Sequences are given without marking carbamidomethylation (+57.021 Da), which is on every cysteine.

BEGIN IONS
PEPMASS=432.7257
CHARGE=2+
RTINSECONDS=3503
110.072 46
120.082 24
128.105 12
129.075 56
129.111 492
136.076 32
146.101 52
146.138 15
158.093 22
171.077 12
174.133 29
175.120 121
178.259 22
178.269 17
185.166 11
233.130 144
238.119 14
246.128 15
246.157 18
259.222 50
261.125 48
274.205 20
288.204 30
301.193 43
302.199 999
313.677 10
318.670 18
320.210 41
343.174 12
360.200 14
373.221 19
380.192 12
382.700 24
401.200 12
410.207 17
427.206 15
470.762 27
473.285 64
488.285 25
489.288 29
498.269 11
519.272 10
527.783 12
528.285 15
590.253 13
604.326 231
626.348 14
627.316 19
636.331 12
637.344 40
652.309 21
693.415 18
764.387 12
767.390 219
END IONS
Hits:
- PYMLNAR	0.99
Mods: none | Molecular formula: C38H61N11O10S | Share of listed intensity explained: 28% | Backbone bonds with an ion: 6 of 6 | Source protein: Dipeptide ABC transporter, substrate-binding protein (dppAch1, Q2KC86) | Location: 379-385 | Order taken from the database: none
Fragment ions: 136.076: imm(Y), 158.093: y(1)-NH3, 175.120: y(1), 233.130: a(2), 246.157: y(2), 261.125: b(2), 343.174: y(3)-NH3, 360.200: y(3), 473.285: y(4), 604.326: y(5), 767.390: y(6)

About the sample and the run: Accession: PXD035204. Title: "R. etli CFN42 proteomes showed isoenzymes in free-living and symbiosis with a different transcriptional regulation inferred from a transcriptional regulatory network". The sample is from Rhizobium etli CFN 42. Sample conditions: strain: CFN42; material: bacteroids from root nodules; setting: symbiosis with Phaseolus vulgaris; time: 18 days post-inoculation. Cleaved with trypsin. Fragmentation by HCD; spectra measured on LTQ.